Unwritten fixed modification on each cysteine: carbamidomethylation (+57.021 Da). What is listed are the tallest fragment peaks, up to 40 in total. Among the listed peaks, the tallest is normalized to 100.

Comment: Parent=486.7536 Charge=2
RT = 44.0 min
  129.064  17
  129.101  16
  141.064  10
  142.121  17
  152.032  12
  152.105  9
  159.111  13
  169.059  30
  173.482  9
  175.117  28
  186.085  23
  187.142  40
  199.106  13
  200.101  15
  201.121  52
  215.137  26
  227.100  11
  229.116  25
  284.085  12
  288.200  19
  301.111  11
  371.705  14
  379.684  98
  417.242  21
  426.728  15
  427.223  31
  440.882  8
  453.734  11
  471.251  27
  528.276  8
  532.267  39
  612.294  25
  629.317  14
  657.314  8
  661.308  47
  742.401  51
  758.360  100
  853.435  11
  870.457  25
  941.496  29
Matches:
1. LTPEDIER (confident, 99%)
Modified residues: none
Calculated monoisotopic mass: 971.4924 Da
Mass error: +0.3 ppm
Intensity explained: 50%
Backbone bonds with an ion: 5 of 7
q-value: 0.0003
Measured neutral mass: 971.493 Da
Ion assignments: 175.117 [y_1], 187.142 [a_2], 199.106 [int(TP)], 201.121 [int(DI-CO)], 215.137 [b_2], 227.100 [int(PE)], 229.116 [int(DI)], 379.684 [y_6++], 417.242 [y_3], 532.267 [y_4], 661.308 [y_5], 758.360 [y_6]

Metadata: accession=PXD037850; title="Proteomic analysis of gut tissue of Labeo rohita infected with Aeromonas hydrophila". Derived from Labeo rohita. Recorded for this sample: material: intestine tissue; treatment: vehicle (PBS injection); time: 48 hours post infection. Cleaved with trypsin. The measurements used Orbitrap Fusion as the mass spectrometer and HCD for fragmentation.